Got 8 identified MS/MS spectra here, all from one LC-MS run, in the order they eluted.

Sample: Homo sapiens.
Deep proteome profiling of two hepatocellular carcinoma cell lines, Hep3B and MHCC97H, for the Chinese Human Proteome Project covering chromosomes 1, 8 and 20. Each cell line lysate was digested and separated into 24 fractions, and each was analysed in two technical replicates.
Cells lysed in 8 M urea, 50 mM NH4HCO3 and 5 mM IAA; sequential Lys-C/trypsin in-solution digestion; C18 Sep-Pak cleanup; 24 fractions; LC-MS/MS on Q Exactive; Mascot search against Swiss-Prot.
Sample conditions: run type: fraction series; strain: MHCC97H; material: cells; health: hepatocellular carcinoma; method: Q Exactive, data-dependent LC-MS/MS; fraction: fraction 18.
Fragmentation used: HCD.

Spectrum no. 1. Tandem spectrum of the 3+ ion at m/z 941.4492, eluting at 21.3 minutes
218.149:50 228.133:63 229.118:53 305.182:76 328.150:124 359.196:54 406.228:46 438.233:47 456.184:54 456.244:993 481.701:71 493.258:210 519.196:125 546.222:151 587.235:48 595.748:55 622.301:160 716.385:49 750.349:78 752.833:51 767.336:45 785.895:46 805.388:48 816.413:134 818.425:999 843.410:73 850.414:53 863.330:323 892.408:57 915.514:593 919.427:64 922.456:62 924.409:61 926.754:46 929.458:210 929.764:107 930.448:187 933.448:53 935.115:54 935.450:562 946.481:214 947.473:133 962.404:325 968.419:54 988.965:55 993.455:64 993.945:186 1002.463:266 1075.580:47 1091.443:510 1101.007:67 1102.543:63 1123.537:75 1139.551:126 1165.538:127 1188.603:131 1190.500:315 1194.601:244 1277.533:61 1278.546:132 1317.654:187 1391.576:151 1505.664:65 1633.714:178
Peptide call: RC[Carbamidomethyl]SDNTEVEVSNLENKQPVESTSAK at M+1 - fairly high
Fragment assignments:
218.149 50 y2
228.133 63 int(NL)
229.118 53 int(EV)
305.182 76 y3
328.150 124 ?
359.196 54 ?
406.228 46 y4
438.233 47 ?
456.184 54 ?
456.244 993 ?
481.701 71 b8++
493.258 210 y5
519.196 125 b4
546.222 151 b9++
587.235 48 b10-NH3++
595.748 55 b10++
622.301 160 y6
716.385 49 ?
750.349 78 ?
752.833 51 b13++
767.336 45 ?
785.895 46 ?
805.388 48 ?
816.413 134 y15++
818.425 999 y8
843.410 73 ?
850.414 53 ?
863.330 323 b7
892.408 57 ?
915.514 593 ?
919.427 64 ?
922.456 62 ?
924.409 61 ?
926.754 46 ?
929.458 210 y9-NH3
929.764 107 ?
930.448 187 ?
933.448 53 ?
935.115 54 parent-H2O+++
935.450 562 parent-NH3+++
946.481 214 y9
947.473 133 ?
962.404 325 b8
968.419 54 ?
988.965 55 ?
993.455 64 b17-H2O++
993.945 186 b17-NH3++
1002.463 266 b17++
1075.580 47 ?
1091.443 510 b9
1101.007 67 ?
1102.543 63 ?
1123.537 75 ?
1139.551 126 ?
1165.538 127 ?
1188.603 131 y11
1190.500 315 b10
1194.601 244 ?
1277.533 61 b11
1278.546 132 b11 isotope
1317.654 187 y12
1391.576 151 b12
1505.664 65 ?
1633.714 178 b14

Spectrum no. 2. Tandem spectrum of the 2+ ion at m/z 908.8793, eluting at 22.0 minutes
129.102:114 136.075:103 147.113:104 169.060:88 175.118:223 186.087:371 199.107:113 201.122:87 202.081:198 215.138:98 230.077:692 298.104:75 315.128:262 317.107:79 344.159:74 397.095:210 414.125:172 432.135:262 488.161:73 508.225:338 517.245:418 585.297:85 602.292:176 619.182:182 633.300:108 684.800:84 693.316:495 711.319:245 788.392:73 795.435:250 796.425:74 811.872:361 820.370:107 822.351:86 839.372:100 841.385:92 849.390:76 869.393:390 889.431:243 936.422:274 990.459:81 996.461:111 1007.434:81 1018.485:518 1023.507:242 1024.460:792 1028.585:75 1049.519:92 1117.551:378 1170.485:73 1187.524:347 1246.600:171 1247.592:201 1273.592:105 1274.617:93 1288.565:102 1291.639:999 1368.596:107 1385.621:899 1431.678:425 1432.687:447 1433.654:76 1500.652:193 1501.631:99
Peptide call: NDSDPTYGQQGHPNTW - high
Fragment assignments:
129.102 114 ?
136.075 103 imm(Y)
147.113 104 ?
169.060 88 ?
175.118 223 ?
186.087 371 ?
199.107 113 ?
201.122 87 ?
202.081 198 a2
215.138 98 ?
230.077 692 b2
298.104 75 ?
315.128 262 ?
317.107 79 b3
344.159 74 ?
397.095 210 ?
414.125 172 b4-H2O
432.135 262 b4
488.161 73 ?
508.225 338 ?
517.245 418 y4
585.297 85 ?
602.292 176 ?
619.182 182 ?
633.300 108 ?
684.800 84 y12-NH3++
693.316 495 y12++
711.319 245 y6
788.392 73 ?
795.435 250 ?
796.425 74 ?
811.872 361 ?
820.370 107 ?
822.351 86 y7-NH3
839.372 100 y7
841.385 92 ?
849.390 76 ?
869.393 390 ?
889.431 243 ?
936.422 274 ?
990.459 81 ?
996.461 111 ?
1007.434 81 y9-NH3
1018.485 518 ?
1023.507 242 ?
1024.460 792 y9
1028.585 75 ?
1049.519 92 ?
1117.551 378 ?
1170.485 73 y10-NH3
1187.524 347 y10
1246.600 171 ?
1247.592 201 ?
1273.592 105 ?
1274.617 93 ?
1288.565 102 y11
1291.639 999 ?
1368.596 107 y12-NH3
1385.621 899 y12
1431.678 425 ?
1432.687 447 ?
1433.654 76 ?
1500.652 193 y13
1501.631 99 ?

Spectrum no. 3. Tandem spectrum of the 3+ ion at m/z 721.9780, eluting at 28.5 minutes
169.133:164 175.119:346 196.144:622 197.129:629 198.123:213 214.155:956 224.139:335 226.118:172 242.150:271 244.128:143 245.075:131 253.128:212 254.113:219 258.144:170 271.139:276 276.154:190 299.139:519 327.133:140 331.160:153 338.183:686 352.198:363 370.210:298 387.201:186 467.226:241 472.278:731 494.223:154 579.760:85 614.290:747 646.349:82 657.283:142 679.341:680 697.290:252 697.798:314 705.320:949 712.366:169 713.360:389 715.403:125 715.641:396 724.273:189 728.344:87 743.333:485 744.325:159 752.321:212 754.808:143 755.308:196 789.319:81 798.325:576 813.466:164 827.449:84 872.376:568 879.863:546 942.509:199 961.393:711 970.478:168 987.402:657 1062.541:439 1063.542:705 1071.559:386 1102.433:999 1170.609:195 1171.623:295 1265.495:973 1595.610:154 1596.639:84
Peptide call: QIYYSDKYDDEEFEYR at M+1 - fairly high
Fragment assignments:
169.133 164 ?
175.119 346 y1
196.144 622 ?
197.129 629 ?
198.123 213 ?
214.155 956 a2
224.139 335 b2-H2O
226.118 172 ?
242.150 271 b2
244.128 143 int(DK)
245.075 131 int(DE)
253.128 212 ?
254.113 219 ?
258.144 170 ?
271.139 276 ?
276.154 190 ?
299.139 519 y4-NH3++
327.133 140 int(YY)
331.160 153 int(SDK)
338.183 686 y2
352.198 363 ?
370.210 298 ?
387.201 186 b3-H2O
467.226 241 y3
472.278 731 ?
494.223 154 int(YSDK)
579.760 85 b9-H2O++
614.290 747 y4
646.349 82 ?
657.283 142 ?
679.341 680 ?
697.290 252 y10++
697.798 314 y10++ isotope
705.320 949 ?
712.366 169 ?
713.360 389 ?
715.403 125 ?
715.641 396 parent-H2O+++
724.273 189 ?
728.344 87 ?
743.333 485 y5
744.325 159 ?
752.321 212 b6-H2O
754.808 143 y11++
755.308 196 y11++ isotope
789.319 81 y12-H2O++
798.325 576 y12++
813.466 164 ?
827.449 84 ?
872.376 568 y6
879.863 546 y13++
942.509 199 ?
961.393 711 y14++
970.478 168 ?
987.402 657 y7
1062.541 439 ?
1063.542 705 ?
1071.559 386 ?
1102.433 999 y8
1170.609 195 ?
1171.623 295 ?
1265.495 973 y9
1595.610 154 ?
1596.639 84 ?

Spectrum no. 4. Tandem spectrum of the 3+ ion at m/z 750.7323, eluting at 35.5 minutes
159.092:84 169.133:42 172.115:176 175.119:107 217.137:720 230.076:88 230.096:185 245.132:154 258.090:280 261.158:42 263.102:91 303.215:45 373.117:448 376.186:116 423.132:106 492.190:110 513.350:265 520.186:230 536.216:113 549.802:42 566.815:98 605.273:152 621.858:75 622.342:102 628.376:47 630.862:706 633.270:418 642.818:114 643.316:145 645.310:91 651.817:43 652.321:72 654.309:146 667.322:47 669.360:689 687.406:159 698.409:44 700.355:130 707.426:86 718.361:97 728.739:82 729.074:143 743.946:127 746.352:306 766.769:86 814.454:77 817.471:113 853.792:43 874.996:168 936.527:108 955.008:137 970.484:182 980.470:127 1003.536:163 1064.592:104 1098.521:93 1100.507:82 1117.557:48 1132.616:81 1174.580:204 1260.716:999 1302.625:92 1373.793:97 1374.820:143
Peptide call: MIPC[Carbamidomethyl]DFLIPVQTQHPIRKG - high
Fragment assignments:
159.092 84 ?
169.133 42 ?
172.115 176 ?
175.119 107 ?
217.137 720 a2
230.076 88 ?
230.096 185 ?
245.132 154 b2
258.090 280 ?
261.158 42 ?
263.102 91 ?
303.215 45 ?
373.117 448 int(PC[Carbamidomethyl]D)
376.186 116 int(DFL)
423.132 106 int(C[Carbamidomethyl]DF)
492.190 110 ?
513.350 265 ?
520.186 230 int(PC[Carbamidomethyl]DF)
536.216 113 int(C[Carbamidomethyl]DFL)
549.802 42 ?
566.815 98 ?
605.273 152 ?
621.858 75 y11-H2O++
622.342 102 y11-NH3++
628.376 47 ?
630.862 706 y11++
633.270 418 int(PC[Carbamidomethyl]DFL)
642.818 114 ?
643.316 145 ?
645.310 91 ?
651.817 43 ?
652.321 72 ?
654.309 146 ?
667.322 47 ?
669.360 689 y17+++
687.406 159 y12++
698.409 44 ?
700.355 130 ?
707.426 86 y6
718.361 97 ?
728.739 82 ?
729.074 143 ?
743.946 127 y13++
746.352 306 int(PC[Carbamidomethyl]DFLI)
766.769 86 ?
814.454 77 ?
817.471 113 y14++
853.792 43 ?
874.996 168 y15++
936.527 108 y8
955.008 137 y16++
970.484 182 ?
980.470 127 ?
1003.536 163 y17++
1064.592 104 y9
1098.521 93 ?
1100.507 82 ?
1117.557 48 ?
1132.616 81 ?
1174.580 204 ?
1260.716 999 y11
1302.625 92 ?
1373.793 97 y12
1374.820 143 ?

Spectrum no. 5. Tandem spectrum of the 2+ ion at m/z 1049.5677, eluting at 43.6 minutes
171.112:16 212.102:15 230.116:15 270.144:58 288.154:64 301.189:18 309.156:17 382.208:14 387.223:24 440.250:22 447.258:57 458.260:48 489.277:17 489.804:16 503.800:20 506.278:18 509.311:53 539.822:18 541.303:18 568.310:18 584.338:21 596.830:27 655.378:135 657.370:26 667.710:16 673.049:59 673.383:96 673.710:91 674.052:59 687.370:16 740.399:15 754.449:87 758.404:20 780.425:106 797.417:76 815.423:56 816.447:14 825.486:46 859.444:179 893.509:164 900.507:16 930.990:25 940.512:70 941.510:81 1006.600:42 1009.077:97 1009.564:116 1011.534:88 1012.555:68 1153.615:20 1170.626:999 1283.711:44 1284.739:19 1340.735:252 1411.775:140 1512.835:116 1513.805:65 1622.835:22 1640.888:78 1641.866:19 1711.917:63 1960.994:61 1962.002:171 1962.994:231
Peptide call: SSIVAQTAGIPTLPWSGSGLR - high
Fragment assignments:
171.112 16 int(VA)
212.102 15 int(QT-H2O)
230.116 15 int(QT)
270.144 58 b3-H2O
288.154 64 b3
301.189 18 ?
309.156 17 ?
382.208 14 ?
387.223 24 b4
440.250 22 b5-H2O
447.258 57 ?
458.260 48 b5
489.277 17 y5
489.804 16 ?
503.800 20 ?
506.278 18 ?
509.311 53 ?
539.822 18 ?
541.303 18 ?
568.310 18 b6-H2O
584.338 21 ?
596.830 27 ?
655.378 135 ?
657.370 26 ?
667.710 16 ?
673.049 59 ?
673.383 96 ?
673.710 91 ?
674.052 59 ?
687.370 16 b7
740.399 15 b8-H2O
754.449 87 ?
758.404 20 b8
780.425 106 ?
797.417 76 b9-H2O
815.423 56 b9
816.447 14 ?
825.486 46 ?
859.444 179 y8
893.509 164 ?
900.507 16 ?
930.990 25 ?
940.512 70 ?
941.510 81 ?
1006.600 42 ?
1009.077 97 ?
1009.564 116 ?
1011.534 88 ?
1012.555 68 ?
1153.615 20 y11-NH3
1170.626 999 y11
1283.711 44 y12
1284.739 19 ?
1340.735 252 y13
1411.775 140 y14
1512.835 116 y15
1513.805 65 ?
1622.835 22 ?
1640.888 78 y16
1641.866 19 ?
1711.917 63 y17
1960.994 61 ?
1962.002 171 ?
1962.994 231 ?

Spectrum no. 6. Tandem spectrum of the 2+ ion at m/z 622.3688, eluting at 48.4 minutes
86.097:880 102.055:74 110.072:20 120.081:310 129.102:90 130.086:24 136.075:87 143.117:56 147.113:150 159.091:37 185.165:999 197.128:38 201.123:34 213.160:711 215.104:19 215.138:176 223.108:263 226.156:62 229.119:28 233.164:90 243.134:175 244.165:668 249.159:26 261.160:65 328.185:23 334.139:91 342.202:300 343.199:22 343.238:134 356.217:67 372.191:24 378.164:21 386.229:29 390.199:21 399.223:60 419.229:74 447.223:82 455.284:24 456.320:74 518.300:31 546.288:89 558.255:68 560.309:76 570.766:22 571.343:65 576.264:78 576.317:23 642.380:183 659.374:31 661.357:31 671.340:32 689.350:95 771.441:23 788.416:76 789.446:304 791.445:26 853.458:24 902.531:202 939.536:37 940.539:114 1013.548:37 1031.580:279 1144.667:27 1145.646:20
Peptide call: VLELFADIVPK - high
Fragment assignments:
86.097 880 imm(L/I)
102.055 74 imm(E)
110.072 20 ?
120.081 310 imm(F)
129.102 90 y1-H2O
130.086 24 y1-NH3
136.075 87 ?
143.117 56 ?
147.113 150 y1
159.091 37 ?
185.165 999 a2
197.128 38 int(VP)
201.123 34 int(DI-CO)
213.160 711 b2
215.104 19 ?
215.138 176 int(LE-CO)
223.108 263 ?
226.156 62 y2-H2O
229.119 28 int(DI)
233.164 90 int(LF-CO)
243.134 175 int(LE)
244.165 668 y2
249.159 26 ?
261.160 65 int(LF)
328.185 23 int(DIV)
334.139 91 int(FAD)
342.202 300 b3
343.199 22 ?
343.238 134 y3
356.217 67 int(LEL)
372.191 24 int(ELF-H2O)
378.164 21 ?
386.229 29 y7-H2O++
390.199 21 int(ELF)
399.223 60 int(ADIV)
419.229 74 ?
447.223 82 int(LFAD)
455.284 24 b4
456.320 74 y4
518.300 31 ?
546.288 89 ?
558.255 68 ?
560.309 76 ?
570.766 22 ?
571.343 65 y5
576.264 78 ?
576.317 23 ?
642.380 183 y6
659.374 31 ?
661.357 31 ?
671.340 32 ?
689.350 95 ?
771.441 23 y7-H2O
788.416 76 b7
789.446 304 y7
791.445 26 ?
853.458 24 ?
902.531 202 y8
939.536 37 ?
940.539 114 ?
1013.548 37 y9-H2O
1031.580 279 y9
1144.667 27 y10
1145.646 20 ?

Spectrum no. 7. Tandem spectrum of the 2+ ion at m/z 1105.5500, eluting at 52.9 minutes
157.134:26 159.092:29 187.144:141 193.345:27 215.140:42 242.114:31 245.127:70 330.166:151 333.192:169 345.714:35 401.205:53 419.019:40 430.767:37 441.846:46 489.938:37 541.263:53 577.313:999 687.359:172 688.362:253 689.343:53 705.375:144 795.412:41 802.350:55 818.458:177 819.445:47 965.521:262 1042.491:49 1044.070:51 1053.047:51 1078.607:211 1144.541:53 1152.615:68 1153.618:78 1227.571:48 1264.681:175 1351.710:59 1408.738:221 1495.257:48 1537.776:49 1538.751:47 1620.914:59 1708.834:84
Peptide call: TLDATGNEGSWLFIQPFWK - high
Fragment assignments:
157.134 26 ?
159.092 29 imm(W)
187.144 141 a2
193.345 27 ?
215.140 42 b2
242.114 31 ?
245.127 70 int(PF)
330.166 151 b3
333.192 169 y2
345.714 35 ?
401.205 53 b4
419.019 40 ?
430.767 37 ?
441.846 46 ?
489.938 37 ?
541.263 53 b6-H2O
577.313 999 y4
687.359 172 ?
688.362 253 ?
689.343 53 ?
705.375 144 y5
795.412 41 ?
802.350 55 b8
818.458 177 y6
819.445 47 ?
965.521 262 y7
1042.491 49 ?
1044.070 51 ?
1053.047 51 ?
1078.607 211 y8
1144.541 53 ?
1152.615 68 ?
1153.618 78 ?
1227.571 48 b12-H2O
1264.681 175 y9
1351.710 59 y10
1408.738 221 y11
1495.257 48 ?
1537.776 49 y12
1538.751 47 ?
1620.914 59 ?
1708.834 84 y14

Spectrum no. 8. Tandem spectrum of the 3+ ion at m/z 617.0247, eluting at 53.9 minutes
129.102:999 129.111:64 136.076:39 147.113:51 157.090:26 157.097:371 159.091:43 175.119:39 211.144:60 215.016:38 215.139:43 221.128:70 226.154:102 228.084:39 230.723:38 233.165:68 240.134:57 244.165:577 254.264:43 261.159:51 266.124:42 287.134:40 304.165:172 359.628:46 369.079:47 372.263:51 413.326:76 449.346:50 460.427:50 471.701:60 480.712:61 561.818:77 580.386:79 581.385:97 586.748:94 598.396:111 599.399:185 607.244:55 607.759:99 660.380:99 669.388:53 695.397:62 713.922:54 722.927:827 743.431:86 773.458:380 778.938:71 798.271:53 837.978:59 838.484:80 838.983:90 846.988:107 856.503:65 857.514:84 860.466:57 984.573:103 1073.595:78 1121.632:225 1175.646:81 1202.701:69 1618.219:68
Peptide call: [Carbamyl]-IFTPLLHQIELEKPK - high
Fragment assignments:
129.102 999 a1
129.111 64 ?
136.076 39 ?
147.113 51 y1
157.090 26 ?
157.097 371 b1
159.091 43 ?
175.119 39 ?
211.144 60 int(PL)
215.016 38 ?
215.139 43 ?
221.128 70 ?
226.154 102 y2-H2O
228.084 39 ?
230.723 38 ?
233.165 68 ?
240.134 57 ?
244.165 577 y2
254.264 43 ?
261.159 51 ?
266.124 42 int(HQ)
287.134 40 ?
304.165 172 b2
359.628 46 ?
369.079 47 ?
372.263 51 y3
413.326 76 ?
449.346 50 ?
460.427 50 ?
471.701 60 ?
480.712 61 ?
561.818 77 ?
580.386 79 ?
581.385 97 ?
586.748 94 ?
598.396 111 ?
599.399 185 ?
607.244 55 ?
607.759 99 ?
660.380 99 ?
669.388 53 ?
695.397 62 ?
713.922 54 y12-H2O++
722.927 827 y12++
743.431 86 y6
773.458 380 y13++
778.938 71 ?
798.271 53 ?
837.978 59 y14-H2O++
838.484 80 y14-H2O++ isotope
838.983 90 y14-H2O++ 2nd isotope
846.988 107 y14++
856.503 65 ?
857.514 84 ?
860.466 57 ?
984.573 103 y8
1073.595 78 ?
1121.632 225 y9
1175.646 81 ?
1202.701 69 ?
1618.219 68 ?